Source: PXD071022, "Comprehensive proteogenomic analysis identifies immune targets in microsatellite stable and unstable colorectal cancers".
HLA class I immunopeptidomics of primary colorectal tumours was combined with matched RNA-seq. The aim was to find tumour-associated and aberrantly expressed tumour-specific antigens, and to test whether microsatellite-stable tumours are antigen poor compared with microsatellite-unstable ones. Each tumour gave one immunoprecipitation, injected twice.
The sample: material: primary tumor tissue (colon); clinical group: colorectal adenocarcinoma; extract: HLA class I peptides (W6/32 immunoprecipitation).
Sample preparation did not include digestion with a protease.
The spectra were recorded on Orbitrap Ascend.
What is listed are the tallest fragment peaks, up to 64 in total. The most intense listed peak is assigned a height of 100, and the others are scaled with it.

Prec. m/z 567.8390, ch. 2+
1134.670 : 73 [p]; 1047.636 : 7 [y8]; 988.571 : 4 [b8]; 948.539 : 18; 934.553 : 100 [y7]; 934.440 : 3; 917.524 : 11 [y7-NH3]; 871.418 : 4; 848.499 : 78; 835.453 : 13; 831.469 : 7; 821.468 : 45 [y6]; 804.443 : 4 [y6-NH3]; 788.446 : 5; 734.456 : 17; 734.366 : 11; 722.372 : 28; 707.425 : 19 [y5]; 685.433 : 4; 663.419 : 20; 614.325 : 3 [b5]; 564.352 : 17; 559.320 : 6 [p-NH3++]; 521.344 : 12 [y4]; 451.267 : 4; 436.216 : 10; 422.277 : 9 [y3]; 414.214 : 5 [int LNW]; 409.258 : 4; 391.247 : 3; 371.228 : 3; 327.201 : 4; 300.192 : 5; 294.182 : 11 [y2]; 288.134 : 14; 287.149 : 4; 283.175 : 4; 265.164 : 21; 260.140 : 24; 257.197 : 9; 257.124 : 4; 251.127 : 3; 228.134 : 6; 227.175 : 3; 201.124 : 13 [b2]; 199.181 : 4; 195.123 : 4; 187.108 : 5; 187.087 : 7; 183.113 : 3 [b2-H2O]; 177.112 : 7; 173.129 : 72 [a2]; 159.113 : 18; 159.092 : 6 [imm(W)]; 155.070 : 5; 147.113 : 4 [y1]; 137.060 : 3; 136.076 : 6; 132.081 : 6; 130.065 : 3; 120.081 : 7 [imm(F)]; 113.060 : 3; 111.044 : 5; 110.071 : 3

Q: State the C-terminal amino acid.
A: K = lysine.

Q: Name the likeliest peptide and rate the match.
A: SILNWVKFK
Probability correct: 99%
Next best: none found
Probable co-eluting peptide: TWNAVLLRY [z=2] - 288.134 -> b2; 451.267 -> y3; 564.352 -> y4; 663.419 -> y5; 734.456 -> y6; 848.499 -> y7